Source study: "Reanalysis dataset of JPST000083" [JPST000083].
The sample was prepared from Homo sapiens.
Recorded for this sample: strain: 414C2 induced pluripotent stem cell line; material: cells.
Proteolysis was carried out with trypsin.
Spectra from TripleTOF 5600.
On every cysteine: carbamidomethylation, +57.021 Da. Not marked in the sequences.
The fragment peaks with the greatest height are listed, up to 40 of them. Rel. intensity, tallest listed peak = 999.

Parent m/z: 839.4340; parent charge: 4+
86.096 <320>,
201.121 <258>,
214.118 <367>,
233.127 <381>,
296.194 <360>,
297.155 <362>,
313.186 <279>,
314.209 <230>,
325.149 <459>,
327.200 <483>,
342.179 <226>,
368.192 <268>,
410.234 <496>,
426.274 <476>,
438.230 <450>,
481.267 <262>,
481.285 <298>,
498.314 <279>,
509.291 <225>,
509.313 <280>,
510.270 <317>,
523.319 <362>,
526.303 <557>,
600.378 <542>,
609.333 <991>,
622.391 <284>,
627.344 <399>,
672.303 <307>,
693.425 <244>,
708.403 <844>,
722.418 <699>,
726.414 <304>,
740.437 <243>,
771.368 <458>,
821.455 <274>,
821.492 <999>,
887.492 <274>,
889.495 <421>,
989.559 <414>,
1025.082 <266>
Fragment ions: 600.38 -> y6, 887.49 -> y9, 889.50 -> y16++, 989.56 -> y18++, 1025.08 -> y19++, 672.30 -> b5, 771.37 -> b6, 201.12 -> a2, 86.10 -> immonium L/I
Peptide matches:
- LDQEWVPYSTSASLYIRPTFIGTEPSLGVK (confidence 60%)
Neutral mass: 3353.707 Da